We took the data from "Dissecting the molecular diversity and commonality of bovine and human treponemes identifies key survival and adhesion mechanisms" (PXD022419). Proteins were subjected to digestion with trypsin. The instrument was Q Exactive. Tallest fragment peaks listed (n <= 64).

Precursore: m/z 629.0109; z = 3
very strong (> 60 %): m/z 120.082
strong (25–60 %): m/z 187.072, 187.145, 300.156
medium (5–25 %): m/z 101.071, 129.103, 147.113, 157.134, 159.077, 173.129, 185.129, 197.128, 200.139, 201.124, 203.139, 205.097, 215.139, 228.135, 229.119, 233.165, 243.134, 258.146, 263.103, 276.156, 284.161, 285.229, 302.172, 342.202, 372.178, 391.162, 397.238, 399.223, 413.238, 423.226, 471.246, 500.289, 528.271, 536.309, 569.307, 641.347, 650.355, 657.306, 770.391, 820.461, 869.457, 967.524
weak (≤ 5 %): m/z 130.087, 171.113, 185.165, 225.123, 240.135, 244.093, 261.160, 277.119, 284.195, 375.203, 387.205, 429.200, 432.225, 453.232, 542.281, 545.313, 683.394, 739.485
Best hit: TLSIFDQIFGLNLFEK
Confidence: 0.99
Alternative assignments: none found
Formula: C90H137N19O25; Theoretical neutral mass: 1884.0033 Da; Explained intensity: 57%; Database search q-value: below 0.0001; Observed mass: 1884.011 Da; Residues the ladder does not order: T1-L2, I4-I8, G10-L11
Assigned peaks:
m/z 101.07: Q immonium
m/z 120.08: F immonium
m/z 129.10: y1-H2O
m/z 130.09: y1-NH3
m/z 147.11: y1
m/z 171.11: internal-GL
m/z 173.13: internal-LS-CO
m/z 187.15: a2
m/z 197.13: b2-H2O
m/z 200.14: internal-LN-CO
m/z 201.12: internal-LS
m/z 205.10: internal-FG
m/z 215.14: b2
m/z 228.14: internal-LN
m/z 233.17: internal-IF-CO
m/z 244.09: internal-DQ
m/z 258.15: y2-H2O
m/z 261.16: internal-IF
m/z 263.10: internal-FD
m/z 276.16: y2
m/z 277.12: internal-FE
m/z 284.16: b3-H2O
m/z 302.17: b3
m/z 375.20: internal-NLF
m/z 391.16: internal-FDQ
m/z 423.23: y3
m/z 432.23: internal-FGLN
m/z 536.31: y4
m/z 650.36: y5
m/z 820.46: y7
m/z 967.52: y8
Apparently also in the isolation window: DALVEIEVIALA/2 at m/z 628.36, with b2 187.07, y2 203.14, b3 300.16, b4 399.22, b5 528.27, b7 770.39